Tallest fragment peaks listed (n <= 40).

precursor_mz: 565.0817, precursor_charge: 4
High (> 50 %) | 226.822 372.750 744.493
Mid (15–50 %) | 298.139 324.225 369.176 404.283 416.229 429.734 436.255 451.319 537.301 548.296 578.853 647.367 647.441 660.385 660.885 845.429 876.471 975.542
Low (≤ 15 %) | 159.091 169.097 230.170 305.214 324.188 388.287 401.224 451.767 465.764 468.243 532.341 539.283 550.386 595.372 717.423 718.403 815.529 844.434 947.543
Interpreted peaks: 451.32 -> y1 +K(+304.21), 550.39 -> y2 +V, 647.44 -> y3 +P, 324.23 -> y3^2, 744.49 -> y4 +P, 372.75 -> y4^2, 815.53 -> y5 +A, 404.28 -> b1 +(+304.21)-V, 532.34 -> b2 +Q, 647.37 -> b3 +D, 718.40 -> b4 +A, 876.47 -> b6 +TG, 975.54 -> b7 +V, 947.54 -> a7, 169.10 -> int(PA), 298.14 -> int(PAE), 369.18 -> int(PAEA), 468.24 -> int(PAEAV), 539.28 -> int(PAEAVA), 305.21 -> tag ion
Interpretation: (+304.21)-VQDATGVPAEAVAPPVK(+304.21)
Reliability: 99%
PTMs: a TMTpro tag on the N-terminus and a TMTpro tag on K17
Bonds covered: 11 of 16
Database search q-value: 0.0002
Taxon: Bdellovibrio bacteriovorus
Neutral mass: 2256.298 Da

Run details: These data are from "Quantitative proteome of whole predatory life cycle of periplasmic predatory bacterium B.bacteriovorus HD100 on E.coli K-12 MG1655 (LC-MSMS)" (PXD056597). organism=Bdellovibrio bacteriovorus HD100. The proteins were cleaved with trypsin. Spectrometer: Orbitrap Fusion Lumos.